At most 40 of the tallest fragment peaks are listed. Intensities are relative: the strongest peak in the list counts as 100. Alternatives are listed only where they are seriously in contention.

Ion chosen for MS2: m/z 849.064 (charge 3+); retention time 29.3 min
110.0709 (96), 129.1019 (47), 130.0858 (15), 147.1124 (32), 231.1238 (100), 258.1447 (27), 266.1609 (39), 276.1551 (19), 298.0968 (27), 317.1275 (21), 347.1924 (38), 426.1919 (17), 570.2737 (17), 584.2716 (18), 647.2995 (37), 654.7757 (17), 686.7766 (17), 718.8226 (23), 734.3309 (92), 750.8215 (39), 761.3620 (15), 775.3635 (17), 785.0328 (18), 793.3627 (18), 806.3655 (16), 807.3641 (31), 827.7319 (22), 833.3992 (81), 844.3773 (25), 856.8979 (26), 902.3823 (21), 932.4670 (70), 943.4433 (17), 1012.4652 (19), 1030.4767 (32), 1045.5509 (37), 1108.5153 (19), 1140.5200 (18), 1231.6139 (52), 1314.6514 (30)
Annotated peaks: y1 +K at 147.1124, y2 +E at 276.1551, y3 +A at 347.1924, y6 +GNE at 647.2995, y7 +S at 734.3309, y8 +V at 833.3992, y9 +V at 932.4670, y10 +I at 1045.5509, y12 +GE at 1231.6139, y21^2 at 1140.5200, y22^3 +H at 806.3655, b2 +KH at 266.1609, b3 +C[Carbamidomethyl] at 426.1919, b7 at 844.3773, b8 +V at 943.4433, b9 +S at 1030.4767, b10^2 +H at 584.2716, b13^2 +M[Oxidation]GE at 750.8215, b14^2 +I at 807.3641, b15^2 +V at 856.8979, y1-H2O at 129.1019, y1-NH3 at 130.0858, y2-H2O at 258.1447, y13-CH4SO at 1314.6514, y15-NH3^2 at 793.3627, y21-CH4SO^2 at 1108.5153, b9-H2O at 1012.4652, prec-CH4SO^3 at 827.7319, int(HC[Carbamidomethyl]) at 298.0968, int(C[Carbamidomethyl]GV) at 317.1275, Imm-H at 110.0709
Sequence: KHC[Carbamidomethyl]GVFDVSHM[Oxidation]GEIVVSGNEAEK 0.99
Modifications: carbamidomethylation on C3 and oxidation on M11
Elemental formula: C107H169N31O37S2
Intensity explained: 81%
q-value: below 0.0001
Protein match: Aminomethyltransferase (gcvT, A0A246ET92)
Location: 43-65
Taxon: Prevotella intermedia
Precursor neutral mass: 2544.170 Da

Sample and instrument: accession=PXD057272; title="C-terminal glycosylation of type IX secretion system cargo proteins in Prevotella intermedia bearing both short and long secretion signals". Source organism: Prevotella intermedia ATCC 25611 = DSM 20706. The sample: strain: ATCC 25611; medium: brain-heart infusion and tryptic soy broth with hemin, vitamin K and cysteine; time: 24 h growth. Proteolysis was carried out with trypsin. The mass spectrometer was Orbitrap Fusion Lumos.